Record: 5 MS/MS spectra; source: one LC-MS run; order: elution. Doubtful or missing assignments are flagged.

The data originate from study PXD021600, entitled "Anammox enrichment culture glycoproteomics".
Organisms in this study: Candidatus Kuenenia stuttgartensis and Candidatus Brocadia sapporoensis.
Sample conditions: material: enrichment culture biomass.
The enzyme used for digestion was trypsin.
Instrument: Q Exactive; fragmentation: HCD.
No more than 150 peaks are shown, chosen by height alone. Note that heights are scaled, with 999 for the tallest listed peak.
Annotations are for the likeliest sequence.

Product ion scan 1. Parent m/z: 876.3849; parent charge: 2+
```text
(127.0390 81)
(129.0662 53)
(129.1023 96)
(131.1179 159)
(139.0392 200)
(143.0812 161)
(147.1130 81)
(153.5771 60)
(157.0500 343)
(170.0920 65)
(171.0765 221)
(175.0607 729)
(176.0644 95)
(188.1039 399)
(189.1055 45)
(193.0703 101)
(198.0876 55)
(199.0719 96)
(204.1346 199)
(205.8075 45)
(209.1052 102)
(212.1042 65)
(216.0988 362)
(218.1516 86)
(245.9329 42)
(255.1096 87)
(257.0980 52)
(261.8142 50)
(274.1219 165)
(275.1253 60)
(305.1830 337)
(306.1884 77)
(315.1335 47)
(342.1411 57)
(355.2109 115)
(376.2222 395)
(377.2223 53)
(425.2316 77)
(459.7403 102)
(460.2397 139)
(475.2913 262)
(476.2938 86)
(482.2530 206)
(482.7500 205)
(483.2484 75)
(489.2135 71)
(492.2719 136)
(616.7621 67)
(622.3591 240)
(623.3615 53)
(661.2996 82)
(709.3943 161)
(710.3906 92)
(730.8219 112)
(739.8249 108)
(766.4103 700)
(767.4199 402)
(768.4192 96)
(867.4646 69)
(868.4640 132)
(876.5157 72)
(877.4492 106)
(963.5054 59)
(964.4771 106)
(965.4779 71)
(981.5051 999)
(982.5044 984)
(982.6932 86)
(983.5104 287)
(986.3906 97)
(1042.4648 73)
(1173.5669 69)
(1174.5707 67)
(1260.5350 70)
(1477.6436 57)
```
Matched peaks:
y1 +K	147.1130
y2 +A	218.1516
y3 +H	355.2109
y4 +H	492.2719
y8	1042.4648
y12	1477.6436
b2 +IC[+57.0215]	274.1219
y1-H2O	129.1023
y12-NH3(2+)	730.8219
b2 13C	275.1253
Peptide call: IC[+57.0215]PNSHC[+57.0215]QFDHHAK isolated at M+1
Chance of being right: 0.90

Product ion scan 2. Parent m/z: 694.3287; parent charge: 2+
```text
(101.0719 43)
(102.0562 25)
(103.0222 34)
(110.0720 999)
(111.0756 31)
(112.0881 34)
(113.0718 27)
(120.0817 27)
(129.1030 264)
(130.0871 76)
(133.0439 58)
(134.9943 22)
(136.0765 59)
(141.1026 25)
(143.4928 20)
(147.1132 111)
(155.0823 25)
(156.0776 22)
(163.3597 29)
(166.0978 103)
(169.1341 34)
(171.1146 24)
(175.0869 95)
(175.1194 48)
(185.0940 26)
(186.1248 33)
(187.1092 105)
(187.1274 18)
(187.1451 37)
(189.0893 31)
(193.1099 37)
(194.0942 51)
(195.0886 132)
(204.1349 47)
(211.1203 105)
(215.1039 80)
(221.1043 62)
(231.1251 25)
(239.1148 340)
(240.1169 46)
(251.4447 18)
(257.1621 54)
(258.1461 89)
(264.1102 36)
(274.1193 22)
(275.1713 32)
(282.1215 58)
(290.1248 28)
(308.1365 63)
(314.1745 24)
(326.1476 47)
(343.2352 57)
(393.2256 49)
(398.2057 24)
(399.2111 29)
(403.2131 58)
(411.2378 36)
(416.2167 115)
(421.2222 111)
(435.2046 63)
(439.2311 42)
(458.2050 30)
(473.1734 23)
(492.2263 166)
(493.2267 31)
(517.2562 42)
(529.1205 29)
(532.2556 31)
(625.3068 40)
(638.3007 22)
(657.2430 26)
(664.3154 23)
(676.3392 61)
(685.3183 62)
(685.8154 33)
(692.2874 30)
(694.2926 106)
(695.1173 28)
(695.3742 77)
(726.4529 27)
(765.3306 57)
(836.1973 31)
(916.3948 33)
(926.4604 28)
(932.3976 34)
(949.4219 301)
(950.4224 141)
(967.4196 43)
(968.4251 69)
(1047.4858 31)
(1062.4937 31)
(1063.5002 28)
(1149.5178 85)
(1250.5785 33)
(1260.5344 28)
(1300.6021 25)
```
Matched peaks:
y1 +K	147.1132
y2 +Q	275.1713
y3 +C[+57.0215]	435.2046
y4 +G	492.2263
y6 +AW[+15.9949]	765.3306
y8 +PS	949.4219
y9 +L	1062.4937
y10 +S	1149.5178
y11 +T	1250.5785
b2 +HT	239.1148
b3 +S	326.1476
b4 +L	439.2311
y1-H2O	129.1030
y1-NH3	130.0871
y2-H2O	257.1621
y2-NH3	258.1461
y8-NH3	932.3976
b2-H2O	221.1043
b3-H2O	308.1365
b4-H2O	421.2222
b7-H2O	676.3392
a2	211.1203
a4	411.2378
prec-H2O(2+)	685.3183
internal PS	185.0940
internal TS	189.0893
internal AW[+15.9949]	274.1193
internal PSAW[+15.9949]	458.2050
imm Q	101.0719
imm H	110.0720
imm C(cam)	133.0439
imm H 13C	111.0756
b2 13C	240.1169
y4 13C	493.2267
prec-H2O(2+) 13C	685.8154
y8 13C	950.4224
y9 13C	1063.5002
Peptide call: HTSLPSAW[+15.9949]GC[+57.0215]QK
Chance of being right: 0.75

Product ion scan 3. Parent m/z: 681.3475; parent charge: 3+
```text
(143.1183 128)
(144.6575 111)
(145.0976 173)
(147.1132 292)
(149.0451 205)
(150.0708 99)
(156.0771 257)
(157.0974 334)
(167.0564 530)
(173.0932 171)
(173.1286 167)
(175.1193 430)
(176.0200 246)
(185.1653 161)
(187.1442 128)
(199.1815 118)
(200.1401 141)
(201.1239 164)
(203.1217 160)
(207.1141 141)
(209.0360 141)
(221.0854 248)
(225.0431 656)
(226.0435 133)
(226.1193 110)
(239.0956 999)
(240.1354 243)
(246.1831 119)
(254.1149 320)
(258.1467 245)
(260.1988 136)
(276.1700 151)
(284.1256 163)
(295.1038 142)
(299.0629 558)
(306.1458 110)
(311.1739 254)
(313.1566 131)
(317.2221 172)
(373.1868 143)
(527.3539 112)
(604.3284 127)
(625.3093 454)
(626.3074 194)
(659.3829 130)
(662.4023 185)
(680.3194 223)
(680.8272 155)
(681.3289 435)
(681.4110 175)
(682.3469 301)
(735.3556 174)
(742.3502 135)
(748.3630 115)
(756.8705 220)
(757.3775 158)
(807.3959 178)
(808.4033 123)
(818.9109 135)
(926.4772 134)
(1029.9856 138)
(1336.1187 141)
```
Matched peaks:
y1 +K	147.1132
y2 +I	260.1988
y3 +G	317.2221
y13(2+)	756.8705
y14(2+) +T	807.3959
b2 +GV	157.0974
b3 +T	258.1467
y4-NH3(2+)	201.1239
y13-NH3(2+)	748.3630
b3-H2O	240.1354
b4-H2O	311.1739
internal PNRHET	735.3556
y13(2+) 13C	757.3775
Peptide call: GVTAVTPNRHETEC[+57.0215]ATGIK isolated at M+1
Chance of being right: 0.90

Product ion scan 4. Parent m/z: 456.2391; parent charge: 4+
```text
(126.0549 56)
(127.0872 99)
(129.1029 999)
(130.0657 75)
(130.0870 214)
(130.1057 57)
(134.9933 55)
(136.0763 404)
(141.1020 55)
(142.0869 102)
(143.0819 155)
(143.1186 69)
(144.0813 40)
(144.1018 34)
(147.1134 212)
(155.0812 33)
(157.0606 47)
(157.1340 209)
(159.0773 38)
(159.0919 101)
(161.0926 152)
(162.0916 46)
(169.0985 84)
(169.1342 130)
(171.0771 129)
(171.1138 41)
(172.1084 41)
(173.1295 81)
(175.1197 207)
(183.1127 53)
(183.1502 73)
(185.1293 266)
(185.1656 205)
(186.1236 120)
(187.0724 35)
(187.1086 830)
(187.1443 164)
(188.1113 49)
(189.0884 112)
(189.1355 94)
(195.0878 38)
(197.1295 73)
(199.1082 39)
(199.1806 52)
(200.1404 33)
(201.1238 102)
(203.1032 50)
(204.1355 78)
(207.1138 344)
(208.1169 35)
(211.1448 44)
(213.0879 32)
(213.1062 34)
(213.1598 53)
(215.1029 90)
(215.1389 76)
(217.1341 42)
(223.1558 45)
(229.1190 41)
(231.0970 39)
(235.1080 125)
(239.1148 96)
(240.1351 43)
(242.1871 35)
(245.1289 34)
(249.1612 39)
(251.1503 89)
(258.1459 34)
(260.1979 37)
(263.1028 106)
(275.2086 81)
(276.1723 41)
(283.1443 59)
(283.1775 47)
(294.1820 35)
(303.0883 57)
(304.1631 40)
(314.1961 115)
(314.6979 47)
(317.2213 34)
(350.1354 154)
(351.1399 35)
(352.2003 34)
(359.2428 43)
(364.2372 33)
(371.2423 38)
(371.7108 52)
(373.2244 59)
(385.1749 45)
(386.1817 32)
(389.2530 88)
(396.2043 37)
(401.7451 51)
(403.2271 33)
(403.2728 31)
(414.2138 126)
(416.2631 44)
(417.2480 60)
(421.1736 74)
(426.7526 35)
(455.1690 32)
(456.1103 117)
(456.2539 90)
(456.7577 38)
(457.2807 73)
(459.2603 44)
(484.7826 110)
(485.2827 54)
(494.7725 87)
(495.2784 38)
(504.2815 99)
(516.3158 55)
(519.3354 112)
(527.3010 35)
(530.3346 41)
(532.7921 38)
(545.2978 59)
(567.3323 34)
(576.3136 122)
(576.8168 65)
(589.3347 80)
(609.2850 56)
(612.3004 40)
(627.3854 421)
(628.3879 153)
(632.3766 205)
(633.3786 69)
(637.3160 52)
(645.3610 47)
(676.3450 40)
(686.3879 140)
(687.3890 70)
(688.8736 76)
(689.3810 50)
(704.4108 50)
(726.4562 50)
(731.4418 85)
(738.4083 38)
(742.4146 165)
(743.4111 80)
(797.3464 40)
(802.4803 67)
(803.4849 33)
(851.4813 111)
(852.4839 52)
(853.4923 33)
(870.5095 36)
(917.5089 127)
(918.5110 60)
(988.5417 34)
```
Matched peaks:
y1 +K	147.1134
y2 +K	275.2086
y4 +PF	519.3354
y6 +GQ	704.4108
y7 +F	851.4813
y8 +H	988.5417
y8(2+)	494.7725
y9(2+) +T	545.2978
b2 +ST	189.0884
y1-H2O	129.1029
y1-NH3	130.0870
b2-H2O	171.0771
a2	161.0926
y1-H2O 13C	130.1057
y8(2+) 13C	495.2784
y7 13C	852.4839
y7 13C2	853.4923
Peptide call: STESDVITHFGQPFKK isolated at M+1
Chance of being right: 0.90

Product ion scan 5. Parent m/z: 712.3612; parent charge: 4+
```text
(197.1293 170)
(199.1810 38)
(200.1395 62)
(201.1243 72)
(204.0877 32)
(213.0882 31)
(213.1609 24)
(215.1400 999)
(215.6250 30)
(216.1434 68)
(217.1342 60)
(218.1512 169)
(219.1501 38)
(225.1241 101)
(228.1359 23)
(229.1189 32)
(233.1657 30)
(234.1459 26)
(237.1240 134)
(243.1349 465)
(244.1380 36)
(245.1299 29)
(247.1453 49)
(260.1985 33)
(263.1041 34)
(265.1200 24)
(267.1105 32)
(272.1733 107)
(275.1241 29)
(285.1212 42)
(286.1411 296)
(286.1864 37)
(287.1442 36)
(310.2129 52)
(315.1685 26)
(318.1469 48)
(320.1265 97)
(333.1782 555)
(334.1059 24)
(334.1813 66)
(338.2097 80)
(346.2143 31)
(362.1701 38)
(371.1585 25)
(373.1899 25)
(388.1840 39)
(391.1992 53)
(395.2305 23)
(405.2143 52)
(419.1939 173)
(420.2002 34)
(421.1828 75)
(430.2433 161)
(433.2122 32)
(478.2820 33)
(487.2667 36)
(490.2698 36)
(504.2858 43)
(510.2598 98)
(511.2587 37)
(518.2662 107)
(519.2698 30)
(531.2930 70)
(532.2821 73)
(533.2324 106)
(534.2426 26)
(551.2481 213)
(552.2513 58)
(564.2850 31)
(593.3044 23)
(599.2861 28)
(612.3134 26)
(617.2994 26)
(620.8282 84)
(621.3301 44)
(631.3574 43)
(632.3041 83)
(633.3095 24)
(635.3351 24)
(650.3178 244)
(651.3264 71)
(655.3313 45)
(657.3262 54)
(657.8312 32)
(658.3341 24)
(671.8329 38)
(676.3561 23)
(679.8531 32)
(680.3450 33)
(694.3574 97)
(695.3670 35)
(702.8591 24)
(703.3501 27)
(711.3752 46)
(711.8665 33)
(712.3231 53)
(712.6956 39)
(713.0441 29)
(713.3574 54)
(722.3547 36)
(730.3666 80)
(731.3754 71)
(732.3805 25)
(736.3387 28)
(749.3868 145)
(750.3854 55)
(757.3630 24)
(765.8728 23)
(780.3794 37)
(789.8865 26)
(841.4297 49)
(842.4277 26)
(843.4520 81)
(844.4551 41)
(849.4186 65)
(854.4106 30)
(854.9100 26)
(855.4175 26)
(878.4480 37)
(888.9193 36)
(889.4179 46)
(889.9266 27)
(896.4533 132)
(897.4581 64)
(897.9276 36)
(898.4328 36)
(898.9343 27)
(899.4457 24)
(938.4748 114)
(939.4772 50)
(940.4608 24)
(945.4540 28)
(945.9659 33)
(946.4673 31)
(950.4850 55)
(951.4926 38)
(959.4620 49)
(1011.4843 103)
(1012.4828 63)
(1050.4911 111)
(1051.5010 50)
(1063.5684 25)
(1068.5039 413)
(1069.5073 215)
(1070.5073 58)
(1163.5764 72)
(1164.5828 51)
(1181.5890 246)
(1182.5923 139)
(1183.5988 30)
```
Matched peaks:
y4	430.2433
y4(2+)	215.6250
y5 +T	531.2930
y6 +Y	694.3574
y7 +F	841.4297
y8 +P	938.4748
y12(2+)	702.8591
b2 +TY	265.1200
b3 +P	362.1701
b4 +R	518.2662
b5 +H	655.3313
b10(2+)	671.8329
b12(2+) +VH	789.8865
b13(2+) +E	854.4106
b14(2+) +S	897.9276
y6-H2O	676.3561
b8-NH3	1068.5039
b9-NH3(2+)	599.2861
b14-H2O(2+)	888.9193
b14-NH3(2+)	889.4179
b15-H2O(2+)	945.4540
a2	237.1240
b4 13C	519.2698
y6 13C	695.3670
y7 13C	842.4277
b13(2+) 13C	854.9100
b13(2+) 13C2	855.4175
b14-NH3(2+) 13C	889.9266
b14(2+) 13C	898.4328
b14(2+) 13C2	898.9343
y8 13C	939.4772
b8-NH3 13C	1069.5073
b8-NH3 13C2	1070.5073
Peptide call: TYPRHPFWEQVHESLPFYTPTGR isolated at M+1
Chance of being right: 0.45
Competing matches: TYPRHPFWEQVHESIPFYTPTGR isolated at M+1 (confidence 0.45)
I/L variants: identical fragment masses.